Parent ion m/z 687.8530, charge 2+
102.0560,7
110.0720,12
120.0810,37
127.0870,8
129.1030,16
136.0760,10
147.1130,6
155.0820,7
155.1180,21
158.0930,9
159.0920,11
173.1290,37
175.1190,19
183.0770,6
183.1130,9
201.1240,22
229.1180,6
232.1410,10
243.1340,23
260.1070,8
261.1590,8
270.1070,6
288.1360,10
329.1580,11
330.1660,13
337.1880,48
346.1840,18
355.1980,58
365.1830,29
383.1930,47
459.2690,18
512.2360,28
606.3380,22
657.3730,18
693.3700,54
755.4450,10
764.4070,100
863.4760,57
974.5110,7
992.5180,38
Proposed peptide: (-17.03)-QASIEVASFINGR
Chance of being right: 0.99
PTMs: cyclisation to pyroglutamate on the N-terminus
Elemental formula: C60H95N17O20
Calculated monoisotopic mass: 1373.6939 Da
Explained intensity: 80%
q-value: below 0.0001
Protein: Elongation factor 3 (NCU07922, Q7S9Z6)
Observed mass: 1373.691 Da
Order taken from the database: Q1-A2
Annotated peaks:
175.1190 y1+
232.1410 y2+
346.1840 y3+
459.2690 y4+
606.3380 y5+
693.3700 y6+
764.4070 y7+
863.4760 y8+
992.5180 y9+
183.0770 b2+
270.1070 b3+
383.1930 b4+
512.2360 b5+
158.0930 y1-NH3+
329.1580 y3-NH3+
974.5110 y9-H2O+
365.1830 b4-H2O+
155.0820 a2+
355.1980 a4+
173.1290 SI-CO internal
183.1130 SI-H2O internal
201.1240 SI internal
229.1180 EV internal
243.1340 IE internal
261.1590 FI internal
330.1660 SIE internal
102.0560 immonium E
120.0810 immonium F

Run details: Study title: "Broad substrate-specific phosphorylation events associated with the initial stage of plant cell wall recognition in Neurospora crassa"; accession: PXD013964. The sample is from Neurospora crassa. Experimental condition: strain: FGSC 2489; genotype: wild type; medium: Vogel's salts, pre-grown on 2% sucrose; treatment: cellobiose; dose: 0.5%; time: 2 minute. Peptides were produced with trypsin as the protease. MS instrument: Q Exactive.